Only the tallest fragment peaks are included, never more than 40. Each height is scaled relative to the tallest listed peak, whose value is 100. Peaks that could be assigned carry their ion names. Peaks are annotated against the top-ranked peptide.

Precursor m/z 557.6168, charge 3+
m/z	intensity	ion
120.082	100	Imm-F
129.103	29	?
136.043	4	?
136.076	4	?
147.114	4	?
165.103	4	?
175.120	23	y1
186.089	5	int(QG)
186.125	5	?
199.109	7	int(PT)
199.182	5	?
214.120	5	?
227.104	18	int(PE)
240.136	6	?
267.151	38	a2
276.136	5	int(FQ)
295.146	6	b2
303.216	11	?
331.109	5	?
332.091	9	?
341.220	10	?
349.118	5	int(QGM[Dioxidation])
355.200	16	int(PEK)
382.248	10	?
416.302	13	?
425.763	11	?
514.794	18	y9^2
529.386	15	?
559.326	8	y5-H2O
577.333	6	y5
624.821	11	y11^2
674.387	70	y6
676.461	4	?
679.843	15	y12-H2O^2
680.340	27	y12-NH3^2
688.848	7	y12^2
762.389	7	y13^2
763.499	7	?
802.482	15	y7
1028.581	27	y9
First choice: FFQGM[Dioxidation]PEKPTTTVR 0.90
Modified residues: dioxidation on M5; Calculated mass: 1669.8134 Da; Mass error: +9.1 ppm; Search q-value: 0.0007; Source protein: DNA mismatch repair protein Msh2 (MSH2, P43246); Observed mass: 1669.829 Da; Stretches of unproven order: G4-M5, P6-E7, T10-V13

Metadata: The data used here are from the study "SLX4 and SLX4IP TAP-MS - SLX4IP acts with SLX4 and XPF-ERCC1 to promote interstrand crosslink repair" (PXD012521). The sample was sourced from Homo sapiens. Protein digestion was performed with trypsin. Instrument = Q Exactive; fragmentation = HCD.